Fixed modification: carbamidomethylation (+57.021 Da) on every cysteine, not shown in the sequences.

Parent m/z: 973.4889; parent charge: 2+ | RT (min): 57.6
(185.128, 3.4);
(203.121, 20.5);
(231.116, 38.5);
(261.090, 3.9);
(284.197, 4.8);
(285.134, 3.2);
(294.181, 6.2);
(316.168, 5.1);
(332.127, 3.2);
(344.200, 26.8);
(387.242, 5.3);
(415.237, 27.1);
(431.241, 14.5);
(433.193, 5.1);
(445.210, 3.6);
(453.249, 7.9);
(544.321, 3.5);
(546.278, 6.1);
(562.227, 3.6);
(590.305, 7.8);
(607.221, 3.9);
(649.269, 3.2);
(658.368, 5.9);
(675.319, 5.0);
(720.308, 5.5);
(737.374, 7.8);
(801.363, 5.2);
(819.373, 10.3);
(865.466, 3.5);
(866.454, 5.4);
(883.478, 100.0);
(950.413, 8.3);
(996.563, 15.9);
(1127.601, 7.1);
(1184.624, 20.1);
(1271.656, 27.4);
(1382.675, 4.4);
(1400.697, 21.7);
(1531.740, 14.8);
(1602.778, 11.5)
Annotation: [(294.181, "y(2)"), (431.241, "y(3)"), (544.321, "y(4)"), (658.368, "y(5)"), (883.478, "y(7)"), (996.563, "y(8)"), (1127.601, "y(9)"), (1184.624, "y(10)"), (1271.656, "y(11)"), (1400.697, "y(12)"), (1531.740, "y(13)"), (1602.778, "y(14)"), (231.116, "b(2)"), (344.200, "b(3)"), (415.237, "b(4)"), (546.278, "b(5)"), (675.319, "b(6)"), (819.373, "b(8)"), (950.413, "b(9)"), (866.454, "y(7)-NH3"), (801.363, "b(8)-H2O"), (203.121, "a(2)"), (387.242, "a(4)"), (185.128, "internal IA"), (261.090, "internal ME"), (284.197, "internal VIA"), (285.134, "internal HF"), (316.168, "internal IAM"), (332.127, "internal AME"), (445.210, "internal IAME"), (453.249, "internal IPQN"), (590.305, "internal PQNLH"), (737.374, "internal PQNLHF")]
ID: MVIAMESGMIPQNLHFK
ID confidence: 0.99
Formula: C86H140N22O23S3
Monoisotopic mass: 1944.9624 Da
Intensity explained: 94%
From protein: Fatty acid synthase (PSYICH_LOCUS15116, A0A9P0DBQ1)
Residues: 360-376

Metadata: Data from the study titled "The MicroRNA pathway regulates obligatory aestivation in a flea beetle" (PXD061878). Sample species: Psylliodes chrysocephalus. Sample details: material: whole body, adult females (pool of 4). Digestion was done with trypsin. Instrument = Q Exactive; fragmentation = HCD.